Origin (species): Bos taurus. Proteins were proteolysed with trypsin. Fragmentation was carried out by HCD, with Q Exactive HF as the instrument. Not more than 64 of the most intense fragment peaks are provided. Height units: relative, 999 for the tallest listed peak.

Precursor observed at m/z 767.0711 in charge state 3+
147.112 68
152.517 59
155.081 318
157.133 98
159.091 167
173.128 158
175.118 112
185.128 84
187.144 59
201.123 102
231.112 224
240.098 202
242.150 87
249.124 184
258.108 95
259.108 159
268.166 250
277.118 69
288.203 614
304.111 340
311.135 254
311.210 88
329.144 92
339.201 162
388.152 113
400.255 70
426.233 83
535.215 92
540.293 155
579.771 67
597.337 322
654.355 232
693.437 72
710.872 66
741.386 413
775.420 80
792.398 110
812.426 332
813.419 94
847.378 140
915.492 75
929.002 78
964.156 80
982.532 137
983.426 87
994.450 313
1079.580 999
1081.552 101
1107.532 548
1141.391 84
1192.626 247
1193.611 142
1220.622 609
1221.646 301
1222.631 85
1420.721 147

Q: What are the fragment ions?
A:
y1	175.118
y2	288.203
y5	597.337
y6	654.355
y7	741.386
y8	812.426
y10	982.532
y11	1079.580
y11(2+)	540.293
b6	847.378
b7	994.450
b8	1107.532
b9	1220.622
y15-NH3(2+)	775.420
a9	1192.626
internal PG	155.081
internal LA-CO	157.133
internal LA	185.128
internal GLA	242.150
internal IPG	268.166
internal PGLA	339.201
internal PGLAS	426.233
imm(W)	159.091

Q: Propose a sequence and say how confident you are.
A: {"FRWENNFLIPGLASGPPDLR": "99%"}

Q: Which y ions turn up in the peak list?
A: y1, y2, y5, y6, y7, y8, y10 and y11.

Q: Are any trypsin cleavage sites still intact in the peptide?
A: Missed cleavage count: 1; located after R2.

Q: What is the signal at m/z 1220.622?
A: The peak at m/z 1220.622 is assigned to b9, which represents the first 9 residues (FRWENNFLI), charge 1+.

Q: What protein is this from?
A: Rab3 GTPase-activating protein catalytic subunit (RAB3GAP1, A0A3Q1MFP2), residues 490 to 509.